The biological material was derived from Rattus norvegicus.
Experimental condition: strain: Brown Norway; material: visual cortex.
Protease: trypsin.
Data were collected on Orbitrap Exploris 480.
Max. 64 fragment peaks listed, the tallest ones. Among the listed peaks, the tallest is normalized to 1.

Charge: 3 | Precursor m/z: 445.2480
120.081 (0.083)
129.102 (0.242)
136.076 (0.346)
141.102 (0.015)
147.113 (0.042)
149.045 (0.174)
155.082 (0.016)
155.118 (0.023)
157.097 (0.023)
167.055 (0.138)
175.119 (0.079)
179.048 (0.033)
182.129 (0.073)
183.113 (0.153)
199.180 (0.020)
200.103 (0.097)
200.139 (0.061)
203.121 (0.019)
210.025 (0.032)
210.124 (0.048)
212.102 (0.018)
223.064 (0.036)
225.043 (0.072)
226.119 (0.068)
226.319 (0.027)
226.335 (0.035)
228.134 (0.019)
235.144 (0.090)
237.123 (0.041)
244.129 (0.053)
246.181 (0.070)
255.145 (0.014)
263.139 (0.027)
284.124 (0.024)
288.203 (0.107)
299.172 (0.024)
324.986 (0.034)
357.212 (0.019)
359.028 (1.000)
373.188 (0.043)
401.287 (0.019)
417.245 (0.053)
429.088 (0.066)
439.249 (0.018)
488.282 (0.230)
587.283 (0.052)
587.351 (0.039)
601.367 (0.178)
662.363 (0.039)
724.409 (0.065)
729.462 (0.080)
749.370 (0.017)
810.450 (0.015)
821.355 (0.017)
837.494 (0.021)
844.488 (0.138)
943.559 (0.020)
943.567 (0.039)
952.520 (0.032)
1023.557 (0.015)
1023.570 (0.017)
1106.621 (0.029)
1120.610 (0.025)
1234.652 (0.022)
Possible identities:
  KGMLEKIDMIR (0.45)
Precursor neutral mass: 1332.722 Da
Assigned peaks: y1 175.119; y2 288.203; y3++ 210.124; precursor-H2O+++ 439.249